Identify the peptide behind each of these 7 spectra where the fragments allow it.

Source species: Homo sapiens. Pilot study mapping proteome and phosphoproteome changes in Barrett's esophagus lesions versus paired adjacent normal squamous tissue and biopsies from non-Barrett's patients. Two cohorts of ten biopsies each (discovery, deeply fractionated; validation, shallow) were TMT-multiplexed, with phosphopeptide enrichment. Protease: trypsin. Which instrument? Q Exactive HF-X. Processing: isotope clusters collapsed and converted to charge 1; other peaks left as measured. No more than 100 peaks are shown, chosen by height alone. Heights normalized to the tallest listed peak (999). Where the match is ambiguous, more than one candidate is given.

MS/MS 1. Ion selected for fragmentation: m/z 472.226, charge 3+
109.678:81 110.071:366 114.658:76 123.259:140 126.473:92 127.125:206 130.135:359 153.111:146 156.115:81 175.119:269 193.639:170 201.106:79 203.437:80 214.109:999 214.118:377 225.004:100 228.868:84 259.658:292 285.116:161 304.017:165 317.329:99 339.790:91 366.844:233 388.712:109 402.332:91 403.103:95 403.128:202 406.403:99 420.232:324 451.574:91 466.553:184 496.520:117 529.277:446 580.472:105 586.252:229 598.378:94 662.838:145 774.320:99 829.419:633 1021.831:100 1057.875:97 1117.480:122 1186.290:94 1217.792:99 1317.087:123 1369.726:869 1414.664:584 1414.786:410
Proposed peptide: (tmt)-RC(cam)PADC(cam)HNR
Match probability: 90%
Other contenders: nothing close
PTMs: a TMT 6/10/11-plex tag on the N-terminus, carbamidomethylation on C2 and carbamidomethylation on C6
From protein: Tenascin (TNC, P24821)
Species: Homo sapiens
Order not shown by the fragments: C2-D5, C6-N8
Identified fragments:
Imm-H: 110.071
reporter ion: 127.125
reporter ion: 130.135
y1: 175.119
b1++: 193.639
y4-NH3++: 285.116
p-NH3+++: 466.553
b2-NH3: 529.277
y4: 586.252
b5: 829.419
p: 1414.664

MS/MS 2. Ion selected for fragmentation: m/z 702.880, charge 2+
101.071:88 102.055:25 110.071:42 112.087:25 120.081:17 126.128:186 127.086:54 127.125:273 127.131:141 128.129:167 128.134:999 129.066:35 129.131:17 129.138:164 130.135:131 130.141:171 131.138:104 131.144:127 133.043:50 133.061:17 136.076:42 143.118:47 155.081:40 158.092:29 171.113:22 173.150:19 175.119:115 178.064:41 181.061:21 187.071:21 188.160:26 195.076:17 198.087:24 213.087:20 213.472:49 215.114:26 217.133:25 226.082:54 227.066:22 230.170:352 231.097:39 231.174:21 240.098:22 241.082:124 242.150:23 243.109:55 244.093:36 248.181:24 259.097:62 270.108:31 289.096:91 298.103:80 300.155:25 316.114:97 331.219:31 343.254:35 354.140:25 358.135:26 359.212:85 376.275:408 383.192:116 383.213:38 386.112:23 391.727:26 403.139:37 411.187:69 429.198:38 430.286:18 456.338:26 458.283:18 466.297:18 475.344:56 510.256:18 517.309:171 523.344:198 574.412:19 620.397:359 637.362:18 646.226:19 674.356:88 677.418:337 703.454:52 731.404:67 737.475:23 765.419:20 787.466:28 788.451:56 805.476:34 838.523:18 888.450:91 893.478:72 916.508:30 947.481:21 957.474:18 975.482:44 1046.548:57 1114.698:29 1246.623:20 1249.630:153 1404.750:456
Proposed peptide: (tmt)-EVTDVDSVVGR
Match probability: 99%
Other contenders: nothing close
PTMs: a TMT 6/10/11-plex tag on the N-terminus
From protein: Dedicator of cytokinesis protein 8 (DOCK8, Q8NF50)
Species: Homo sapiens
Order not shown by the fragments: T3-D4, V5-D6, V8-G10
Identified fragments:
Imm-E: 102.055
Imm-R-NH3: 112.087
reporter ion: 126.128
reporter ion: 127.125
reporter ion: 127.131
reporter ion: 128.129
reporter ion: 128.134
reporter ion: 129.131
reporter ion: 129.138
reporter ion: 130.135
reporter ion: 130.141
reporter ion: 131.138
reporter ion: 131.144
y1-NH3: 158.092
y1: 175.119
y2-NH3: 215.114
whole tag: 230.170
whole tag isotope: 231.174
a1: 331.219
b1: 359.212
a2: 430.286
b2: 458.283
y5: 517.309
b4: 674.356
y7: 731.404
b6: 888.450
y9: 947.481
b7-H2O: 957.474
b7: 975.482
y10: 1046.548
p: 1404.750

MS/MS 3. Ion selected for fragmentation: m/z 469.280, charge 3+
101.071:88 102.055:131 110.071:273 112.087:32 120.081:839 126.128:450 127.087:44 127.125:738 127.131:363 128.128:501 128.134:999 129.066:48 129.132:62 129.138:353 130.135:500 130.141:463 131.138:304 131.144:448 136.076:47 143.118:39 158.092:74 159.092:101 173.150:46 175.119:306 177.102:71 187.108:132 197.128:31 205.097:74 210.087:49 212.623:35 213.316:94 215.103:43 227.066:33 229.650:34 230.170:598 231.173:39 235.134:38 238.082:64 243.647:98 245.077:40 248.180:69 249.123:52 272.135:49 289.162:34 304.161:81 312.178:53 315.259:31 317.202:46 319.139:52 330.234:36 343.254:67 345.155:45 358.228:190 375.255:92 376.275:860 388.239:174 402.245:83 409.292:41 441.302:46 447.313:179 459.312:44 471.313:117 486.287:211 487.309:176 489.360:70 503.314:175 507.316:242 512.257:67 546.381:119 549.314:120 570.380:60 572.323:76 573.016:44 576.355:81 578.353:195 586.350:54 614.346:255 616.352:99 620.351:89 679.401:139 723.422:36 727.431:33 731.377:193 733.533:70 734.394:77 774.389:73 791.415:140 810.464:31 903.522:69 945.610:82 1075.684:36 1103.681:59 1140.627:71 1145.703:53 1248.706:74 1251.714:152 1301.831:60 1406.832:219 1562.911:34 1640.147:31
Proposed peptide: (tmt)-QQQLTAMK(tmt)
Match probability: 99%
Other contenders: nothing close
PTMs: a TMT 6/10/11-plex tag on the N-terminus and a TMT 6/10/11-plex tag on K8
Order not shown by the fragments: none
Identified fragments:
Imm-Q: 101.071
reporter ion: 126.128
reporter ion: 127.125
reporter ion: 127.131
reporter ion: 128.128
reporter ion: 128.134
reporter ion: 129.132
reporter ion: 129.138
reporter ion: 130.135
reporter ion: 130.141
reporter ion: 131.138
reporter ion: 131.144
whole tag: 230.170
whole tag isotope: 231.173
a1: 330.234
b1: 358.228
y1: 376.275
b2: 486.287
y2: 507.316
y3: 578.353
a3: 586.350
b3: 614.346
y4: 679.401
b4: 727.431
b5-H2O: 810.464
y6-NH3: 903.522

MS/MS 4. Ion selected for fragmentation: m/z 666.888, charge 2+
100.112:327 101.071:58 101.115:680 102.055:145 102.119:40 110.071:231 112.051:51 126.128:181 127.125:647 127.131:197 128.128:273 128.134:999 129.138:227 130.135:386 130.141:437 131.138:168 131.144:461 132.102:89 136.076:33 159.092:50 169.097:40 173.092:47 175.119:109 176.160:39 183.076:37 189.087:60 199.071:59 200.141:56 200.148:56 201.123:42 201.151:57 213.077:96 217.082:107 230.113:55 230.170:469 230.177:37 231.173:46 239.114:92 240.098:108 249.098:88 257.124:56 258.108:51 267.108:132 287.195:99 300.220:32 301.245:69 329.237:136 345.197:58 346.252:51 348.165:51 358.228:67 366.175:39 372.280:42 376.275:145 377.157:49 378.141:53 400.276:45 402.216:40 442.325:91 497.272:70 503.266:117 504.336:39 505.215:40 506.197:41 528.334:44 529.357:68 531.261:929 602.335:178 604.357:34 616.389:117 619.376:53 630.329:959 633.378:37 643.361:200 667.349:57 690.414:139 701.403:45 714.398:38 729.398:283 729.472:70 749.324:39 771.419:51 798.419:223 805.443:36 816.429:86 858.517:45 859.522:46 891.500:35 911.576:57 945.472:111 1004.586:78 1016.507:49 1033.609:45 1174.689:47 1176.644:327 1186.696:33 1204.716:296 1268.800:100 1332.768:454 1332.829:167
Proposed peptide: (tmt)-GLQDAGWK(tmt)
Match probability: 90%
Other contenders: nothing close
PTMs: a TMT 6/10/11-plex tag on the N-terminus and a TMT 6/10/11-plex tag on K8
From protein: RUS family member 1 (RUSF1, Q96GQ5)
Species: Homo sapiens
Order not shown by the fragments: none
Identified fragments:
Imm-Q: 101.071
reporter ion: 126.128
reporter ion: 127.125
reporter ion: 127.131
reporter ion: 128.128
reporter ion: 128.134
reporter ion: 129.138
reporter ion: 130.135
reporter ion: 130.141
reporter ion: 131.138
reporter ion: 131.144
Imm-W: 159.092
whole tag: 230.170
whole tag isotope: 231.173
b1: 287.195
a2: 372.280
y1: 376.275
b2: 400.276
b3: 528.334
y3: 619.376
b4: 643.361
y4: 690.414
b5: 714.398
b6: 771.419
y5: 805.443
p: 1332.768

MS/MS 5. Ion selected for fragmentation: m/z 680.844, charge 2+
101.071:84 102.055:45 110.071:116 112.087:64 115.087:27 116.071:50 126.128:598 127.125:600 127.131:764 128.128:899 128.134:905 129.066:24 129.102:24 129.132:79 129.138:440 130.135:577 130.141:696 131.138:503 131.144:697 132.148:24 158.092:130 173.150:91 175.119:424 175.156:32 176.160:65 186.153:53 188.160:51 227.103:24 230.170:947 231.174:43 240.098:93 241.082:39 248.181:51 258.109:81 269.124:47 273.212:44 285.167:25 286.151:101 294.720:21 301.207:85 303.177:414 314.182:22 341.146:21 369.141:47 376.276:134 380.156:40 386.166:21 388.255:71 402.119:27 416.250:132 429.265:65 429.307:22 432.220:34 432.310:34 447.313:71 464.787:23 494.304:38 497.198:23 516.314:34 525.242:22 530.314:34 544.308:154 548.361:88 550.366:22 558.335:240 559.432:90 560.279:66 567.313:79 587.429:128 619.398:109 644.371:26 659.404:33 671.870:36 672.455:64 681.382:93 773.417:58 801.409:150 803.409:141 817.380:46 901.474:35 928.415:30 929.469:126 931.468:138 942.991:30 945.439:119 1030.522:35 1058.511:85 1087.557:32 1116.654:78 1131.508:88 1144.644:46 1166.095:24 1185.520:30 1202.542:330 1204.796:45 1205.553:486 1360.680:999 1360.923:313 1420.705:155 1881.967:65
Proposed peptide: (tmt)-WQQEQEQR
Match probability: 99%
Other contenders: nothing close
PTMs: a TMT 6/10/11-plex tag on the N-terminus
From protein: BTB/POZ domain-containing protein KCTD15 (KCTD15, Q96SI1)
Species: Homo sapiens
Order not shown by the fragments: Q3-E4
Identified fragments:
Imm-Q: 101.071
Imm-E: 102.055
Imm-R-NH3: 112.087
reporter ion: 126.128
reporter ion: 127.125
reporter ion: 127.131
reporter ion: 128.128
reporter ion: 128.134
reporter ion: 129.132
reporter ion: 129.138
reporter ion: 130.135
reporter ion: 130.141
reporter ion: 131.138
reporter ion: 131.144
reporter ion isotope: 132.148
y1-NH3: 158.092
y1: 175.119
whole tag: 230.170
whole tag isotope: 231.174
y2-H2O: 285.167
y2-NH3: 286.151
y2: 303.177
int. QQE: 386.166
a1: 388.255
b1: 416.250
y3: 432.220
a2: 516.314
b2: 544.308
y4: 560.279
a3: 644.371
a4: 773.417
b4: 801.409
y6: 817.380
a5: 901.474
y7-NH3: 928.415
b5: 929.469
y7: 945.439
a6: 1030.522
b6: 1058.511
p: 1360.680

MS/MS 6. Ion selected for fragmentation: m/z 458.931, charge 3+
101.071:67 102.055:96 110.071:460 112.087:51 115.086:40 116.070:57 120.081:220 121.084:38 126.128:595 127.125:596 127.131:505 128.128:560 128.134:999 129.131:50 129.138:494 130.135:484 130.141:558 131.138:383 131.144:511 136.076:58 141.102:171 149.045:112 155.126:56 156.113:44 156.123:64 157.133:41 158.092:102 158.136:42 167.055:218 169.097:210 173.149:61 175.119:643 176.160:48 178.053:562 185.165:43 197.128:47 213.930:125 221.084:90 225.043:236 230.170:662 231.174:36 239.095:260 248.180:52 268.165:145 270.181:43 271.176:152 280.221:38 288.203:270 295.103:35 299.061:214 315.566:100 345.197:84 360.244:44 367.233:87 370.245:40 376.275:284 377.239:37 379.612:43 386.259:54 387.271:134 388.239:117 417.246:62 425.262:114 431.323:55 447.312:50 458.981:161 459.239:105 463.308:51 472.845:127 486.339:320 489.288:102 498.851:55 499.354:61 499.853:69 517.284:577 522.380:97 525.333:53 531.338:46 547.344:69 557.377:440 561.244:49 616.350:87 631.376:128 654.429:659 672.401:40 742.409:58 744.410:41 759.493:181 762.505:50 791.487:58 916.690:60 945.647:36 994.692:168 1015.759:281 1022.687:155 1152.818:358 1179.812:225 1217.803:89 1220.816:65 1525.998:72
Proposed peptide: (tmt)-GTEVQLTELR
Match probability: 99%
Other contenders: nothing close
PTMs: a TMT 6/10/11-plex tag on the N-terminus
From protein: Keratin, type I cytoskeletal 20 (KRT20, P35900)
Species: Homo sapiens
Order not shown by the fragments: G1-T2, L6-T7
Identified fragments:
Imm-Q: 101.071
Imm-E: 102.055
Imm-R-NH3: 112.087
reporter ion: 126.128
reporter ion: 127.125
reporter ion: 127.131
reporter ion: 128.128
reporter ion: 128.134
reporter ion: 129.131
reporter ion: 129.138
reporter ion: 130.135
reporter ion: 130.141
reporter ion: 131.138
reporter ion: 131.144
y1-NH3: 158.092
y1: 175.119
whole tag: 230.170
whole tag isotope: 231.174
y2-NH3: 271.176
y2: 288.203
a2: 360.244
b2: 388.239
y3: 417.246
a3: 489.288
b3: 517.284
b4: 616.350
y5: 631.376
y6-NH3: 742.409
b5: 744.410

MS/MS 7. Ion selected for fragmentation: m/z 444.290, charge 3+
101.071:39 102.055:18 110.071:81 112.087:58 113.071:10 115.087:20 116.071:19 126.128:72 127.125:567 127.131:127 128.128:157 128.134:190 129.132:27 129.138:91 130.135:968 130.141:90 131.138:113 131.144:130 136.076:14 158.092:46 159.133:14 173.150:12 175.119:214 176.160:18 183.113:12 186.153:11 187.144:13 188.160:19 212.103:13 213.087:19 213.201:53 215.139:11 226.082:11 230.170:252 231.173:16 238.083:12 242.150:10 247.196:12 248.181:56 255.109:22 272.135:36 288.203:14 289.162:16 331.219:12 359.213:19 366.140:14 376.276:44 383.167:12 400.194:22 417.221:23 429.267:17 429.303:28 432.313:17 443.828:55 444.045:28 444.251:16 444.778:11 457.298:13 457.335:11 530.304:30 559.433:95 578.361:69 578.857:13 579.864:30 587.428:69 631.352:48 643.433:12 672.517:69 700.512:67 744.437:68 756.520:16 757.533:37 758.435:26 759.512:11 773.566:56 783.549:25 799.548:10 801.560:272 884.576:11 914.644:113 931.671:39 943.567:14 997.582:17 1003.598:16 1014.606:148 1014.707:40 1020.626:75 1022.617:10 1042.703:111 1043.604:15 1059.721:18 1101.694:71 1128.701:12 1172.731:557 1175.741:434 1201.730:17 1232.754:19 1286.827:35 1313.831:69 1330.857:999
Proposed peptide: (tmt)-K(tmt)ITIQNR
Match probability: 50%
Other contenders: (tmt)-K(tmt)LTIQNR (prob. 50%)
Identified fragments (first sequence):
Imm-Q: 101.071
Imm-R-NH3: 112.087
reporter ion: 126.128
reporter ion: 127.125
reporter ion: 127.131
reporter ion: 128.128
reporter ion: 128.134
reporter ion: 129.132
reporter ion: 129.138
reporter ion: 130.135
reporter ion: 130.141
reporter ion: 131.138
reporter ion: 131.144
y1-NH3: 158.092
y1: 175.119
whole tag: 230.170
whole tag isotope: 231.173
y2-NH3: 272.135
y2: 289.162
y3-NH3: 400.194
y3: 417.221
y4: 530.304
a1: 559.433
b1: 587.428
y5: 631.352
a2: 672.517
b2: 700.512
y6: 744.437
a3: 773.566
b3-H2O: 783.549
b3: 801.560
b4: 914.644
a5: 1014.707
b5: 1042.703
p: 1330.857